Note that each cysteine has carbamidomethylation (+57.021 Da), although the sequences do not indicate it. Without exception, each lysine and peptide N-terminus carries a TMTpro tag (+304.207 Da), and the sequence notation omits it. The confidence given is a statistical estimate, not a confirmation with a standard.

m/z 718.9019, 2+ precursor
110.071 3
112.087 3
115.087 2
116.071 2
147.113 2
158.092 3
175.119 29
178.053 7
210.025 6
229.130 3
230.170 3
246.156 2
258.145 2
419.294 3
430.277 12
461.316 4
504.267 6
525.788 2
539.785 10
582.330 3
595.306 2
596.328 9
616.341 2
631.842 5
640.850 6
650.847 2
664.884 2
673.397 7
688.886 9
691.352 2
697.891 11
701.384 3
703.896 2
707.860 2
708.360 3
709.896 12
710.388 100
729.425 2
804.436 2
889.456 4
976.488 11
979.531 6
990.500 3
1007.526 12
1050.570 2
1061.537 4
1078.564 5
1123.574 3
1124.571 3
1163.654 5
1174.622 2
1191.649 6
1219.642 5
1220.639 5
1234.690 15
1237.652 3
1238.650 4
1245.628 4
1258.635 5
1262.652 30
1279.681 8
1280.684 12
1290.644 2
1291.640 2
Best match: RSCLGEALAR 0.65; or RSCIGEALAR 0.35
These differ only by I and L, which have the same mass.
Measured neutral mass: 1435.789 Da
Ion assignments (first sequence):
imm. R-17	112.087
y1-17	158.092
y1	175.119
y2-17	229.130
y2	246.156
y4	430.277
b1	461.316
b6^2	504.267
b7^2	539.785
b8^2	596.328
y6	616.341
b9^2	631.842
b3-17	691.352
precursor-18^2	709.896
precursor-17^2	710.388
y7	729.425
b4-17	804.436
y8	889.456
y9	976.488
a6	979.531
b6-17	990.500
b6	1007.526
a7	1050.570
b7-17	1061.537
b7	1078.564
a8	1163.654
b8-17	1174.622
b8	1191.649

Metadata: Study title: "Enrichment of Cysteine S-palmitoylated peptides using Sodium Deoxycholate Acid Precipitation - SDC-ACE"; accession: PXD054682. Species in the dataset: Acyrthosiphon pisum and Mus musculus. Sample conditions: material: tissue membrane protein fraction (pooled TMT mix of six tissues); tmt channels: kidney, heart, brain, liver, brown adipose tissue, white adipose tissue (2 replicates each), tissue mixture; extract: SDC-ACE enriched de-palmitoylated peptides; method: TMTpro labelling, high pH RP fractionation, Orbitrap Exploris 480, HCD; fraction: high pH fraction 04. The proteins underwent trypsin digestion. Precursor fragmentation: HCD.